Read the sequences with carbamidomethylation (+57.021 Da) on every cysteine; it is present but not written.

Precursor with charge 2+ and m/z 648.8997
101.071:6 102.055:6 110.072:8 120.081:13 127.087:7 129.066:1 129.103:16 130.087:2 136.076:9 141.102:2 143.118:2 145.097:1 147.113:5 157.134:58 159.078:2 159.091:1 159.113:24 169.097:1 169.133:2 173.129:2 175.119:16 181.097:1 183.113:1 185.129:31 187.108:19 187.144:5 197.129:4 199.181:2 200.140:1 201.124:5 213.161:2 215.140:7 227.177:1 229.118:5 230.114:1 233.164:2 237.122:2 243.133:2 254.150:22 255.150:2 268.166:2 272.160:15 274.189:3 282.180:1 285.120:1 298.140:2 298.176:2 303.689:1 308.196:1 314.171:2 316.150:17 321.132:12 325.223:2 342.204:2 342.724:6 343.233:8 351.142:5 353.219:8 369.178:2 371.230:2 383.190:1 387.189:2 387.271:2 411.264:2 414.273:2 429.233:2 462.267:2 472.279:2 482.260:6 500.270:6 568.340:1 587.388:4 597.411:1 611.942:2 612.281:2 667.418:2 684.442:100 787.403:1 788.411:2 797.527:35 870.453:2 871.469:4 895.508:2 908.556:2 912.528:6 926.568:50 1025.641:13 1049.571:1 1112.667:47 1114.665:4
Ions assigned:
  102.055 imm E
  157.134 a2
  159.113 int SV-CO
  169.097 int SV-H2O
  173.129 int IS-CO
  175.119 y1
  183.113 int IS-H2O
  185.129 b2
  187.108 int SV
  201.124 int IS
  213.161 int VL
  215.140 int EL-CO
  229.118 int VE
  243.133 int EL
  254.150 b3-H2O
  272.160 b3
  274.189 y2
  298.140 int SVE-H2O
  298.176 int PTV
  316.150 int SVE
  342.204 int VEL
  342.724 y6 2+
  343.233 a4
  353.219 b4-H2O
  371.230 b4
  387.271 y3
  429.233 int ISVE
  472.279 a5
  482.260 b5-H2O
  500.270 b5
  587.388 y5
  667.418 y6-NH3
  684.442 y6
  797.527 y7
  908.556 y8-H2O
  926.568 y8
  1025.641 y9
  1112.667 y10
Top candidate: AISVELPTVLVR
P(correct): 0.99
Mods: none | Theoretical neutral mass: 1295.7813 Da | Precursor error: +2.7 ppm | Cleavages seen: 9 of 11 | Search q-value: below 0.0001 | Order taken from the database: A1-I2, T8-V9

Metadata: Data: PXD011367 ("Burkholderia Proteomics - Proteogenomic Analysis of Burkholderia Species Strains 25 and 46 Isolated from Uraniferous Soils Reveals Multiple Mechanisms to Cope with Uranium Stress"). The specimen is from Burkholderia sp. H5.7(2011). The sample: strain: SRS-46; genome: SAMN08567954; material: cells; treatment: uranyl nitrate; dose: 1000 µM uranium; time: 1 day; medium: 4 M medium with 0.04% yeast extract. Proteins were subjected to digestion with trypsin. Tandem mass spectra were obtained on Q Exactive.